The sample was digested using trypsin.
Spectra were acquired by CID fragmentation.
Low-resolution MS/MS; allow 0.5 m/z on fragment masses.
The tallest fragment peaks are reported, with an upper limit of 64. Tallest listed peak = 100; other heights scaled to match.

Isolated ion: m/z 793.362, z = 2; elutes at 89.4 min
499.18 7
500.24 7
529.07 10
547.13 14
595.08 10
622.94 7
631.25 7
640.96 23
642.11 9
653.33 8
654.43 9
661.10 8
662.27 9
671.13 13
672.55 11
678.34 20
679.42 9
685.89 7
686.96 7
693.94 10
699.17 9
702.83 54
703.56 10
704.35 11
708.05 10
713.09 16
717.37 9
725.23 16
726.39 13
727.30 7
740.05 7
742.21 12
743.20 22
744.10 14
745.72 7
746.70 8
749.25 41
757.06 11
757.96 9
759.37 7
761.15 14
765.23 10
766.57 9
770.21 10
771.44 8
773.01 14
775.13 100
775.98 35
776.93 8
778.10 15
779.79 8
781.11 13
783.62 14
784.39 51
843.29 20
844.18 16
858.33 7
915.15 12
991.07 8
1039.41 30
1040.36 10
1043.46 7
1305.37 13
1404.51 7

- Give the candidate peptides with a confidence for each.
  WSDGTPVTAQDFVY
Assignment confidence: very strong, 99%

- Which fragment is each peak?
  529.07 is b5-H2O+ | 547.13 is b5+ | 671.13 is y5+ | 725.23 is b7-H2O+ or y6-NH3+ | 742.21 is y6+ | 743.20 is b7+ | 784.39 is parent-H2O++ | 843.29 is y7+ | 915.15 is b9+ | 1039.41 is y9+ | 1040.36 is y9+ isotope | 1043.46 is b10+ | 1305.37 is b12+ | 1404.51 is b13+